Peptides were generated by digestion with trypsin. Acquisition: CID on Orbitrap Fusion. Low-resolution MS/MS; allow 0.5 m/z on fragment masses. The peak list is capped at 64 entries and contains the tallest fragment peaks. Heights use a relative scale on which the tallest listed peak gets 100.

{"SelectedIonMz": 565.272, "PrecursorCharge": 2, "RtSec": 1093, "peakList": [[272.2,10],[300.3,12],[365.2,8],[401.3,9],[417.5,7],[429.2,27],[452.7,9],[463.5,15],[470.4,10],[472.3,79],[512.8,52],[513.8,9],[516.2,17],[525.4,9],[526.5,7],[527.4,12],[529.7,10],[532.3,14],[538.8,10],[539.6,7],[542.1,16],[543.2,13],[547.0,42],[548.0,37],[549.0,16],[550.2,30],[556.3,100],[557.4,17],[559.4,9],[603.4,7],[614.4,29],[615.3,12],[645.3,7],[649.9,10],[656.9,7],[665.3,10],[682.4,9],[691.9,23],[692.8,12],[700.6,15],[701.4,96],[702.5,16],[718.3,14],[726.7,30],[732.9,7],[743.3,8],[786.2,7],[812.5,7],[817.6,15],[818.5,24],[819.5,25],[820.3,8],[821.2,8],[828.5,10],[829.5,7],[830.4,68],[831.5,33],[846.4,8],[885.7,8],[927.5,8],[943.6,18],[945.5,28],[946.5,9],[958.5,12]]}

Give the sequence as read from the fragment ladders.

The precursor has m/z 565.272 and charge 2+, which gives a neutral mass of 1128.529 Da.

Reading from the C-terminal end, the y series starts at water plus a proton (19.018):
y? 527.4: +508.4 = a gap (residues unknown)
y? 614.4: +87.0 = S
y? 701.4: +87.0 = S
y? 830.4: +129.0 = E
y? 943.6: +113.2 = L/I
Last y -> MH+ (whole peptide): 185.9 = a gap that could be W, or A + D, or E + G, or S + V

b-ion series, N-terminus onward, starting at 1.007 (a proton):
b? 300.3: +299.3 = a gap that could be L/I + W
b? 429.2: +128.9 = E
b? 516.2: +87.0 = S
b? 603.4: +87.2 = S
b? 718.3: +114.9 = D
b? 846.4: +128.1 = K/Q
b? 945.5: +99.1 = V
The last b ion falls 166.0 short of MH+ minus water, which corresponds to a gap (residues unknown)

These steps get as far as (185.9 Da)LESSD(K/Q)V(166.0 Da), leaving the gaps open. Any L could be I.

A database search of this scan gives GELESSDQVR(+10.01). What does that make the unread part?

185.9 Da is GE, whose residues add up to 186.064.
166.0 Da is R(+10.01), whose residues add up to 166.109.
Calculated mass 1128.529 Da; observed 1128.529 Da.

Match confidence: 99%
Fragment ions: parent-H2O 2+ at 556.3, y6 at 701.4, y8 2+ at 472.3, y7 at 830.4, y7 13C at 831.5, y5 at 614.4, b9 at 945.5, b4 at 429.2, y8 at 943.6, b5 at 516.2, y6 13C at 702.5, b7 at 718.3, b3 at 300.3, y5 13C at 615.3, y4 at 527.4, a3 at 272.2, b9 13C at 946.5, a4 at 401.3, b9-H2O at 927.5, b8 at 846.4, y7-H2O at 812.5, b6 at 603.4